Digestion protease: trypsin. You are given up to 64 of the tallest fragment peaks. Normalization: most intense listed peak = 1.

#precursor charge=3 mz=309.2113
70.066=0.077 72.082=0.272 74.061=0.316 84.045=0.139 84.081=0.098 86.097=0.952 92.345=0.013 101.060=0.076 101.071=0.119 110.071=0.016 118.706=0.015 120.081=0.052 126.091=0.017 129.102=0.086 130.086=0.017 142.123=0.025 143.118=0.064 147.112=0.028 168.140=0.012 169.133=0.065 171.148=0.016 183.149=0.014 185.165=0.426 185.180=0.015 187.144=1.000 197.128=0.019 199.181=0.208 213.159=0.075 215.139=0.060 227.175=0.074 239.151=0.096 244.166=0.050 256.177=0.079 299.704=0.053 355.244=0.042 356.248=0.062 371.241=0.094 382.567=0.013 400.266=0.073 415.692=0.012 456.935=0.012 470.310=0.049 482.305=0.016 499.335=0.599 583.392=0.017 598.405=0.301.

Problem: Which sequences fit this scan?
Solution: TLLVVRPK (99%)

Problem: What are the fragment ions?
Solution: 187.144 -> a2, 86.097 -> immonium L/I, 499.335 -> y4, 185.165 -> internal-LV-CO, 74.061 -> y1 2+, 598.405 -> y5, 72.082 -> immonium V, 199.181 -> internal-LL-CO, 84.081 -> immonium K-NH3, 129.102 -> y1-H2O, 256.177 -> internal-VR, 70.066 -> immonium P, 213.159 -> internal-LV, 227.175 -> internal-LL, 400.266 -> y3, 356.248 -> y6 2+, 215.139 -> b2, 299.704 -> y5 2+, 244.166 -> y2, 355.244 -> internal-VVR, 147.112 -> y1, 197.128 -> b2-H2O, 130.086 -> y1-NH3, 482.305 -> y4-NH3

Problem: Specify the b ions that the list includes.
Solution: b2.